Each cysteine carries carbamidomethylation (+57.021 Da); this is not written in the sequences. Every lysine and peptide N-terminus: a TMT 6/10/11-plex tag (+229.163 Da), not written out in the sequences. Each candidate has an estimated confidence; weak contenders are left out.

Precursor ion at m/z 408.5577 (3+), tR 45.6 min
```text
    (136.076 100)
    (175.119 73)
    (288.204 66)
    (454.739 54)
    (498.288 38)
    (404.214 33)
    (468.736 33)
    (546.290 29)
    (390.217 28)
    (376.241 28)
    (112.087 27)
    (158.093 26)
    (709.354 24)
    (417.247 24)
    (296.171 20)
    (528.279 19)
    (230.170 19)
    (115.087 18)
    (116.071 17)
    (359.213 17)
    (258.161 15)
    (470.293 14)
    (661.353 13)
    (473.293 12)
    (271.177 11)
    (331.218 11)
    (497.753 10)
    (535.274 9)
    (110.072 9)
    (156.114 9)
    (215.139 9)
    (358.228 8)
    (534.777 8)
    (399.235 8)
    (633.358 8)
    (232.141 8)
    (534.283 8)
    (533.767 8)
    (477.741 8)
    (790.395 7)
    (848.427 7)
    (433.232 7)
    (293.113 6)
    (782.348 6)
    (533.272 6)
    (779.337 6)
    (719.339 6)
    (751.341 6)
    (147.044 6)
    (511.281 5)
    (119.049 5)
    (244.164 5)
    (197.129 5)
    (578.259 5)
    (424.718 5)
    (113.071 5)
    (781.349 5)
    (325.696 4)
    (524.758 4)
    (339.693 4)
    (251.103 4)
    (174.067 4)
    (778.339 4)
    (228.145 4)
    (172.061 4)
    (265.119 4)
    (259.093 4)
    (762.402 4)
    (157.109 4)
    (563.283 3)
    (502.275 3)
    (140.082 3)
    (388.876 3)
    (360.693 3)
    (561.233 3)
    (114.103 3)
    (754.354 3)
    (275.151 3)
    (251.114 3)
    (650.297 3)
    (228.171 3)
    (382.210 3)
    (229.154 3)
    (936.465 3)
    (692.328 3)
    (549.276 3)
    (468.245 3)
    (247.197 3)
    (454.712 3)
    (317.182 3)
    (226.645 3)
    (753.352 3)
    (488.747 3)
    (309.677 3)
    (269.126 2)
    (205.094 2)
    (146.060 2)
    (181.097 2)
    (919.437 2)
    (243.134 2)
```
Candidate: ERYEELR
Certainty: 0.99
Other contenders: none found
Modified residues: only the fixed ones
Elemental formula: C50[13C]4H87N14[15N]O17
Precursor error: +0.3 ppm
Species: Drosophila melanogaster
Stretches of unproven order: none
Peak assignments: {"112.087": "R-NH3 immonium", "136.076": "Y immonium", "157.109": "y_1-H2O", "158.093": "y_1-NH3", "175.119": "y_1", "215.139": "EL-CO internal", "230.170": "cleaved tag", "243.134": "EL internal", "258.161": "b_2++", "259.093": "EE internal", "265.119": "YE-CO internal", "271.177": "y_2-NH3", "288.204": "y_2", "293.113": "YE internal", "331.218": "a_1", "339.693": "b_3++", "359.213": "b_1", "399.235": "y_3-H2O", "404.214": "b_4++", "417.247": "y_3", "424.718": "y_6-NH3++", "433.232": "y_6++", "468.736": "b_5++", "498.288": "b_2-NH3", "528.279": "y_4-H2O", "546.290": "y_4", "578.259": "RYEE internal", "661.353": "b_3-NH3", "692.328": "y_5-NH3", "709.354": "y_5", "790.395": "b_4-NH3", "848.427": "y_6-NH3", "919.437": "b_5-NH3", "936.465": "b_5"}

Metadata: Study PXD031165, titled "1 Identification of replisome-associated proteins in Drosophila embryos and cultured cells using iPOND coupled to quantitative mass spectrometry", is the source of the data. The sample was obtained from Drosophila melanogaster. EdU pulse (about 10 min) or thymidine chase (30 min), formaldehyde fixation, click biotinylation, streptavidin capture; trypsin digestion, TMT10plex labelling, MudPIT LC-MS/MS on Exploris 480 (embryos) or Q Exactive HF (S2 cells), Proteome Discoverer search results. Digestion enzyme: trypsin. Fragment ions were generated by HCD.